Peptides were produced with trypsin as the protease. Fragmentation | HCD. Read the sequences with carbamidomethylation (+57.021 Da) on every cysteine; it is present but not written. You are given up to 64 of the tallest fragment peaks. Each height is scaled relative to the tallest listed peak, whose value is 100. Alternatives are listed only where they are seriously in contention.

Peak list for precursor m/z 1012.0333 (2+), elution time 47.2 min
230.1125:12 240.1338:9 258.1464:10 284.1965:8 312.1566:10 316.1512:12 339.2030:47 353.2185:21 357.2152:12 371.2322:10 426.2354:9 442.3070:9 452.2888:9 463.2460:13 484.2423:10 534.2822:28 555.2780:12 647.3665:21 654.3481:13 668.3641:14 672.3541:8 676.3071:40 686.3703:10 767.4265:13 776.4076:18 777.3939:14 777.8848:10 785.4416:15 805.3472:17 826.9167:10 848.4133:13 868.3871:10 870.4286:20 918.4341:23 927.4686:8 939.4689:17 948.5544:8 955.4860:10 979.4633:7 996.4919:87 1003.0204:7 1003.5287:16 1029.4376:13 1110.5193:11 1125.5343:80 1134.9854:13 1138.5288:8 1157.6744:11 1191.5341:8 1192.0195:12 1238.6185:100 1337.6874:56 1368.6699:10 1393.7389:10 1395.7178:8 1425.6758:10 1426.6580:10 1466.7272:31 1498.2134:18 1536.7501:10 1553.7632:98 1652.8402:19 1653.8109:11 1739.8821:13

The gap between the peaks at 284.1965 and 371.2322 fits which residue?
For a gap of 87.0357, the match is serine (S), with residue mass 87.0320.

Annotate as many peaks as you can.
463.2460: y3
534.2822: y4
647.3665: y5
776.4076: y6
939.4689: y7
996.4919: y8
1125.5343: y9
1238.6185: y10
1337.6874: y11
1466.7272: y12
1553.7632: y13
777.3939: y13 2+
1652.8402: y14
826.9167: y14 2+
1739.8821: y15
870.4286: y15 2+
955.4860: y17 2+
284.1965: b3
371.2322: b4
686.3703: b7
785.4416: b8
979.4633: y8-NH3
1536.7501: y13-NH3
353.2185: b4-H2O
452.2888: b5-H2O
668.3641: b7-H2O
767.4265: b8-H2O
1003.0204: parent-H2O 2+
240.1338: internal GLS-H2O
258.1464: internal GLS
316.1512: internal VSE
357.2152: internal GLSV
1003.5287: parent-H2O 2+ isotope

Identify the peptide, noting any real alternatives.
1. IGLSVSEVIEGYEIACRK 99%

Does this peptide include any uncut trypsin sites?
1 missed: after R17.

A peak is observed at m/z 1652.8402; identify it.
The ion y14 gives the peak at m/z 1652.8402; it corresponds to the last 14 residues (VSEVIEGYEIACRK), charge 1+.